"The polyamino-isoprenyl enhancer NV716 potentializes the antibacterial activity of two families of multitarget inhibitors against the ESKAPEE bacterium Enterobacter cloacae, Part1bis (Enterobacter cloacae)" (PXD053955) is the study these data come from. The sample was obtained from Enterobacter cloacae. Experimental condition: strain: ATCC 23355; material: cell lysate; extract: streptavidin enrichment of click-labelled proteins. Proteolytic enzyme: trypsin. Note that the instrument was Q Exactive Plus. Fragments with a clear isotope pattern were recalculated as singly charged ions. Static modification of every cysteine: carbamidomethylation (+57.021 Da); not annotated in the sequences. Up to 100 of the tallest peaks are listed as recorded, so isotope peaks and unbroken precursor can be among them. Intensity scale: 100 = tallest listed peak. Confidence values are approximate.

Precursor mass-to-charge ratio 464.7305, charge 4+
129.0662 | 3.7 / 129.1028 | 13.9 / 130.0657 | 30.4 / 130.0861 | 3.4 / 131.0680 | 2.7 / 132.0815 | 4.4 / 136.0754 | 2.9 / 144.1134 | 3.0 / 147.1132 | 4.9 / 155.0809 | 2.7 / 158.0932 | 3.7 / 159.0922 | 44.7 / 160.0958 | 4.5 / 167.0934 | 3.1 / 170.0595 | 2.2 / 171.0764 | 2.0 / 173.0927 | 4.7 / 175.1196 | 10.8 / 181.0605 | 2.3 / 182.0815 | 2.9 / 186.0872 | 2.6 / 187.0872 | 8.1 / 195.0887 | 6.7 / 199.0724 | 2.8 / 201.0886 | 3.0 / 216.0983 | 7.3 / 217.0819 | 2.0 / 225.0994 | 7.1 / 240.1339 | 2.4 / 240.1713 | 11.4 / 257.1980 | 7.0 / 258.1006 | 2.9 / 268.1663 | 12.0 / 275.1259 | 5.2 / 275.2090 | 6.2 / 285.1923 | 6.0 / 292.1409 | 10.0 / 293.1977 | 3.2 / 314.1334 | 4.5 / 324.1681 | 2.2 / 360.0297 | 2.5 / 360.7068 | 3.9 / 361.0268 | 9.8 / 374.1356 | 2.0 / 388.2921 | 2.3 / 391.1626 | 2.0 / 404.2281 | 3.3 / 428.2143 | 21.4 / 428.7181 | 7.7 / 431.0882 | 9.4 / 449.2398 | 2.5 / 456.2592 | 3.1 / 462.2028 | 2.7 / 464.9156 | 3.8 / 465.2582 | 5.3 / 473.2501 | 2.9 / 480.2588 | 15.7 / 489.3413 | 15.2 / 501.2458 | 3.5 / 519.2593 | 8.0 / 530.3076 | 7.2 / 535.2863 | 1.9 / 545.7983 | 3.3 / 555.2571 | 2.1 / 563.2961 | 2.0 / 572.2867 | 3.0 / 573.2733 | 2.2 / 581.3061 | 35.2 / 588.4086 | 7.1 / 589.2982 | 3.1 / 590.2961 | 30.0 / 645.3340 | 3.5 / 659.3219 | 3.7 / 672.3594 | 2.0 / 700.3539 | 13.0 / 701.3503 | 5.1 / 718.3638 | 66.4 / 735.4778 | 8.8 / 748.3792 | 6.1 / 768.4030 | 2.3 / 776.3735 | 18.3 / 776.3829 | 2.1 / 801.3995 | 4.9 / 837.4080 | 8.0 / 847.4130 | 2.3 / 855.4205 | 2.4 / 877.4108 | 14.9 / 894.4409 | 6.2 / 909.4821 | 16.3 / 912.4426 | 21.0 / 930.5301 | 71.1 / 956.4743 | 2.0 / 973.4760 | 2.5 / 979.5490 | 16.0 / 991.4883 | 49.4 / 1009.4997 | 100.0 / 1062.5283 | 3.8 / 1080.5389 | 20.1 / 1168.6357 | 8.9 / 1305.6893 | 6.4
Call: KQFDAWAPGHHTGTFR (firm)
Chemical formula: C85H118N26O22 | Theoretical neutral mass: 1854.8914 Da | Order taken from the database: K1-F3, G13-F15
What each peak is:
175.1196	y1
480.2588	y4
581.3061	y5
718.3638	y6
855.4205	y7
428.2143	y7²⁺
912.4426	y8
1009.4997	y9
1080.5389	y10
404.2281	b3
519.2593	b4
590.2961	b5
776.3735	b6
847.4130	b7
501.2458	b9²⁺
158.0932	y1-NH3
563.2961	y5-H2O
700.3539	y6-H2O
837.4080	y7-H2O
894.4409	y8-H2O
991.4883	y9-H2O
1062.5283	y10-H2O
572.2867	b5-H2O
573.2733	b5-NH3
748.3792	a6
155.0809	int. PG
167.0934	int. GH-CO
195.0887	int. GH
275.1259	int. HH
292.1409	int. PGH
391.1626	int. QFD
462.2028	int. QFDA
159.0922	W immonium
160.0958	W immonium+i
428.7181	y7²⁺+i
701.3503	y6-H2O+i